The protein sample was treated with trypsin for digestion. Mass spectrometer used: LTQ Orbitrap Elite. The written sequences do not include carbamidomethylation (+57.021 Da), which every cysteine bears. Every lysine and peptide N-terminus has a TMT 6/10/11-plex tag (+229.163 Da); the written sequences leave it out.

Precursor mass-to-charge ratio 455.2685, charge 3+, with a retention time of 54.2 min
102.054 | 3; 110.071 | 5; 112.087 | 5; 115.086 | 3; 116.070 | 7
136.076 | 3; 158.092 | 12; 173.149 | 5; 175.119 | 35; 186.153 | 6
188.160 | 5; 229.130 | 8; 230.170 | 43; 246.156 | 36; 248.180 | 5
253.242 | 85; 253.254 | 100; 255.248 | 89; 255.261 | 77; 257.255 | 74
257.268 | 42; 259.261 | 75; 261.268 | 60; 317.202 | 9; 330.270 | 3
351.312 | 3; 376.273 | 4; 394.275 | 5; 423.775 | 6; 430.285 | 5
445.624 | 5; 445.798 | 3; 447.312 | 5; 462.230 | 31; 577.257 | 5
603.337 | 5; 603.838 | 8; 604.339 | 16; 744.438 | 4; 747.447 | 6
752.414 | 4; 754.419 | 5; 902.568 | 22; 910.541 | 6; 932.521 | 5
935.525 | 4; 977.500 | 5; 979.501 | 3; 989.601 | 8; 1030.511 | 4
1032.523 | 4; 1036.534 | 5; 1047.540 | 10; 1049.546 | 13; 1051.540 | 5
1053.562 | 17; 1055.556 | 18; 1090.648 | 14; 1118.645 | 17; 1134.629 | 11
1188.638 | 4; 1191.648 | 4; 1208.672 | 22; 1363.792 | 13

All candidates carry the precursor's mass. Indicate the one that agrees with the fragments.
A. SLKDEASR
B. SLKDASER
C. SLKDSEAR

C, i.e. SLKDSEAR. b and y ion matches: 7 for A, 7 for B and 10 for C.

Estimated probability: 99%
Fragment assignments: cleaved tag at 230.17, y(2) at 246.16, y(1) at 175.12, y(4) at 462.23, b(4) at 902.57, b(6) at 1118.65, a(6) at 1090.65, precursor at 1363.79, y(1)-NH3 at 158.09, b(1) at 317.20, y(2)-NH3 at 229.13, b(5) at 989.60, y(5) at 577.26, imm(R-NH3) at 112.09, b(2) at 430.29, b(3)^2 at 394.28, imm(E) at 102.05